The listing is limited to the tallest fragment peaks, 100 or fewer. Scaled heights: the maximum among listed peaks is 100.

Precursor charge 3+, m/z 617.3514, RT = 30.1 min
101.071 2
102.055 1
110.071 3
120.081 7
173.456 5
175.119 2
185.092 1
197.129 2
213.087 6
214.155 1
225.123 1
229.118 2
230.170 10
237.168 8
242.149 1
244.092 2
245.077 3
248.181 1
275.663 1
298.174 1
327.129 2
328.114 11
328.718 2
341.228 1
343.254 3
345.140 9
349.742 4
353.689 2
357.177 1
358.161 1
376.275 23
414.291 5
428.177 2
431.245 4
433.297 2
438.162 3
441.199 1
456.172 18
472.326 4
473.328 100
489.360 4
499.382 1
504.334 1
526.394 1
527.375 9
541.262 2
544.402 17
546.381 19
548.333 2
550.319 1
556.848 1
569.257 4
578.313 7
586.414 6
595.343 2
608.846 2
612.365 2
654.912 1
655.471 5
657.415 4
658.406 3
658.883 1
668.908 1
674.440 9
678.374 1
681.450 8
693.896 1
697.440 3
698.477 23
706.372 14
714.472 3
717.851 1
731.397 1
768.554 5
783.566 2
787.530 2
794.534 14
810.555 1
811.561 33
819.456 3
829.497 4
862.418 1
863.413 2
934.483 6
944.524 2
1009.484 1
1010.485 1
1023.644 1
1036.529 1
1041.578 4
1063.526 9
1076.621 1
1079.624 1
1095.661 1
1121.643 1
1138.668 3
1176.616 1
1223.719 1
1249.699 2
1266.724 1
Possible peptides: {"[TMT6plex]-GGSFQLN[Deamidated]ELQGLK[TMT6plex]": "almost certain"}
Mods: a TMT 6/10/11-plex tag on the N-terminus, deamidation on N7 and a TMT 6/10/11-plex tag on K13
Monoisotopic mass: 1849.0351 Da
Precursor error: -1.5 ppm
Share of listed intensity explained: 25%
Bond coverage: 10 of 12
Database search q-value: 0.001
Species: Homo sapiens
Order not shown by the fragments: G1-S3
Peak labels:
- 376.275: y1+
- 489.360: y2+
- 546.381: y3+
- 674.440: y4+
- 787.530: y5+
- 431.245: b3+
- 578.313: b4+
- 706.372: b5+
- 819.456: b6+
- 934.483: b7+
- 1063.526: b8+
- 1176.616: b9+
- 657.415: y4-NH3+
- 550.319: a4+
- 678.374: a5+
- 357.177: int QLN[Deamidated]
- 358.161: int LN[Deamidated]E
- 101.071: Imm-Q
- 102.055: Imm-E
- 120.081: Imm-F
- 230.170: tag ion

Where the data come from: The material is from Homo sapiens. Sample details: material: sperm from semen; clinical group: normal. Digestion: trypsin. Mass spectrometer Orbitrap Fusion, fragmentation HCD.